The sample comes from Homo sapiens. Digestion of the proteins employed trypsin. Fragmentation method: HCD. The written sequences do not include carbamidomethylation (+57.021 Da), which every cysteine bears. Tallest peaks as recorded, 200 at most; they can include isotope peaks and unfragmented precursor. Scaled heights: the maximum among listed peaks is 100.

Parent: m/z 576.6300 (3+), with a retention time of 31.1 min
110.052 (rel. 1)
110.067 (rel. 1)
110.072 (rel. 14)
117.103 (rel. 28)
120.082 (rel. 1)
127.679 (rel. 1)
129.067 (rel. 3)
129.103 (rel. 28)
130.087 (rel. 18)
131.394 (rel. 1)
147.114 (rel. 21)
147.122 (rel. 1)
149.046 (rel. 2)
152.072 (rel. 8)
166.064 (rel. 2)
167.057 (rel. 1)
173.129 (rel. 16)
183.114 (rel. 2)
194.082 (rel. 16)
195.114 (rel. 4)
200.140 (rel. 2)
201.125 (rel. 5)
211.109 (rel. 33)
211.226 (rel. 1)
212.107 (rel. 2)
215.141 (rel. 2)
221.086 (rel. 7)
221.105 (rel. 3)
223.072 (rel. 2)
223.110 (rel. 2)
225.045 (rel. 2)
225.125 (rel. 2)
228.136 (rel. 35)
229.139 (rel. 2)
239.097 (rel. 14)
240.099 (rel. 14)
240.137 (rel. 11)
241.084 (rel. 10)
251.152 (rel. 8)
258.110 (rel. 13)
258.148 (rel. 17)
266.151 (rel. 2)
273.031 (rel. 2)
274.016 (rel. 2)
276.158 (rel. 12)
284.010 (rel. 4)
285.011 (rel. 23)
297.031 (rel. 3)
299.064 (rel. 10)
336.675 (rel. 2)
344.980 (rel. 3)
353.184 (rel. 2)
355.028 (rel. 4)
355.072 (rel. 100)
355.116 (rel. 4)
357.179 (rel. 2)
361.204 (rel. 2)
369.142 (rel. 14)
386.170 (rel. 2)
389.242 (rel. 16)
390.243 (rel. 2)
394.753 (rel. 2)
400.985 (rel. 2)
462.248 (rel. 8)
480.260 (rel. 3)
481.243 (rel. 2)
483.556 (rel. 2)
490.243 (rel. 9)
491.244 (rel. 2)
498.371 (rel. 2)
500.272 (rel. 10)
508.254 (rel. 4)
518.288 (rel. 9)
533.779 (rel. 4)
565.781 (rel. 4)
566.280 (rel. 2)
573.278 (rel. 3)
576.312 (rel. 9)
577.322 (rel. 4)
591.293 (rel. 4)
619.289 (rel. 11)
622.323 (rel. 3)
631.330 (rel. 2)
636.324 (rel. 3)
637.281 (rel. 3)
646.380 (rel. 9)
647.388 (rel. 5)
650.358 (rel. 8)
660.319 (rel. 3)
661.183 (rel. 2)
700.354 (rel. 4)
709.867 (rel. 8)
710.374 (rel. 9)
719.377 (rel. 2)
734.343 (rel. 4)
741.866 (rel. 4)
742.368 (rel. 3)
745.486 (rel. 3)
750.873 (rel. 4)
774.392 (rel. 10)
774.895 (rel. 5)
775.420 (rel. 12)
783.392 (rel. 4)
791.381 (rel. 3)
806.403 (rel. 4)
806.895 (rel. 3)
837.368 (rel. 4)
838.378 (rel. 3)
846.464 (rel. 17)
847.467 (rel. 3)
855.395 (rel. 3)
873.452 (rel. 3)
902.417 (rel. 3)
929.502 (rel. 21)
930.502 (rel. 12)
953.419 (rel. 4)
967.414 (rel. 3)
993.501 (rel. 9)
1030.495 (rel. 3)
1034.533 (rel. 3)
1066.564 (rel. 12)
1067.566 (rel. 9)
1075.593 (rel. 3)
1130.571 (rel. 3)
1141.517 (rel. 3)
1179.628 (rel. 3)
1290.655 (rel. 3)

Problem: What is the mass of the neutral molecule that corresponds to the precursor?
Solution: 1726.868 Da, obtained as 3 × (m/z − 1.00728).

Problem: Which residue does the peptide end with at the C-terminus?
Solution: It is lysine (K).

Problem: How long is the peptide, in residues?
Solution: 14 residues.

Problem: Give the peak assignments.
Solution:
147.11 → y1 +K
276.16 → y2 +E
389.24 → y3 +L
518.29 → y4 +E
646.38 → y5 +K
775.42 → y6 +E
846.46 → y7 +A
993.50 → y8 +M(+15.99)
1130.57 → y9 +H
565.78 → y9^2+
622.32 → y10^2+ +L
750.87 → y12^2+ +EQ
228.14 → b2 +VQ
357.18 → b3 +E
791.38 → b13^2+
129.10 → y1-18
130.09 → y1-17
258.15 → y2-18
500.27 → y4-18
929.50 → y8-64
1066.56 → y9-64
741.87 → y12-18^2+
806.40 → y13-17^2+
211.11 → b2-17
200.14 → a2
386.17 → internal QEQ
508.25 → internal EQLH
110.07 → imm. H
229.14 → b2 13C
390.24 → y3 13C
566.28 → y9^2+ 13C
647.39 → y5 13C
742.37 → y12-18^2+ 13C
847.47 → y7 13C
930.50 → y8-64 13C
1067.57 → y9-64 13C

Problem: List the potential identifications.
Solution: VQEQLHM(+15.99)AEKELEK (0.99)

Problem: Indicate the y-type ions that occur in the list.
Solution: y1, y2, y3, y4, y5, y6, y7, y8, y9, y10 and y12.

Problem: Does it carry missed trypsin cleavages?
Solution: After K10; 1 in total.

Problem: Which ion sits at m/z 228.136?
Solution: m/z 228.136: b2, the first 2 residues (VQ), charge 1+.